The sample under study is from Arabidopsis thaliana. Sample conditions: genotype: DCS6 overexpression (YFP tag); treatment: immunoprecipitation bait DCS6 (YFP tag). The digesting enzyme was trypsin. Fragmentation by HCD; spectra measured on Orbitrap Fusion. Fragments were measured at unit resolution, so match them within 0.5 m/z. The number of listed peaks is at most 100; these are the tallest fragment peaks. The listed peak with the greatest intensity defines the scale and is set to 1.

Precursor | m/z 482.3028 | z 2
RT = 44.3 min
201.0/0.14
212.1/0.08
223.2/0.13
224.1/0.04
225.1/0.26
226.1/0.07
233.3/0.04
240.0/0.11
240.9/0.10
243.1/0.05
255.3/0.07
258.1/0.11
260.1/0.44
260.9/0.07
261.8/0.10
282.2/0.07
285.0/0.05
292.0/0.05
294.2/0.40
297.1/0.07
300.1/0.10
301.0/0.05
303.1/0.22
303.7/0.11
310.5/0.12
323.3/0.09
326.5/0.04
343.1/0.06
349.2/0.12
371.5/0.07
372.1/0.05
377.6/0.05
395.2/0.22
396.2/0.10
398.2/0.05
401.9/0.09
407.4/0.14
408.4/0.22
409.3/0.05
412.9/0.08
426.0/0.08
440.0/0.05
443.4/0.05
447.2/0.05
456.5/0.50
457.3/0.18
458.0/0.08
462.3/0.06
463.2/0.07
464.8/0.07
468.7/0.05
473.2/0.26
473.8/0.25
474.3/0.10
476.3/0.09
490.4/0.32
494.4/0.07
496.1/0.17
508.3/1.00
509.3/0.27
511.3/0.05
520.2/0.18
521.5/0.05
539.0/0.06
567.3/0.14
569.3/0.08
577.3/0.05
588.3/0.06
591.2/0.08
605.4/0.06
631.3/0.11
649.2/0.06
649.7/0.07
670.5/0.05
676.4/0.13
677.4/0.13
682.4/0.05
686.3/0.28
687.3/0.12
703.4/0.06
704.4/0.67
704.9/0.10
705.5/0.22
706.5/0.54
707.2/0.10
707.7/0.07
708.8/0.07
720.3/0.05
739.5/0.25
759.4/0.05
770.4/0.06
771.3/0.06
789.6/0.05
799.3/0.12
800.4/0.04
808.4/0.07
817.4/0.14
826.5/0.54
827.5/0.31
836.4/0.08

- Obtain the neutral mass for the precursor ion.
  962.591 Da, from (m/z − 1.00728) × 2.

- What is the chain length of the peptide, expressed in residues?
  Peptide length = 9 residues.

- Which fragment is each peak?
  y2 +IK at 260.1, y4 +PV at 456.5, y6 +LL at 682.4, y7 +G at 739.5, y8 +S at 826.5, b2 +HS at 225.1, b3 +G at 282.2, b4 +L at 395.2, b5 +L at 508.3, b6 +P at 605.4, b7 +V at 704.4, b5-H2O at 490.4, b7-H2O at 686.3, precursor-H2O++ at 473.2, y4 isotope at 457.3, b5 isotope at 509.3, b7-H2O isotope at 687.3, y8 isotope at 827.5

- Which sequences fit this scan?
    HSGLLPVIK	confident, 99%

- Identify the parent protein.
  DExH-box ATP-dependent RNA helicase DExH10 (HEN2, Q9ZVW2), residues 406 to 414 (not unique: other genes encoding it, 1).

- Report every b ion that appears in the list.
  b2, b3, b4, b5, b6 and b7.

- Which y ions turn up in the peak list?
  y2, y4, y6, y7 and y8.

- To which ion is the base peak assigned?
  The peak at m/z 508.3 is the ion b5, which here means the first 5 residues (HSGLL), charge 1+.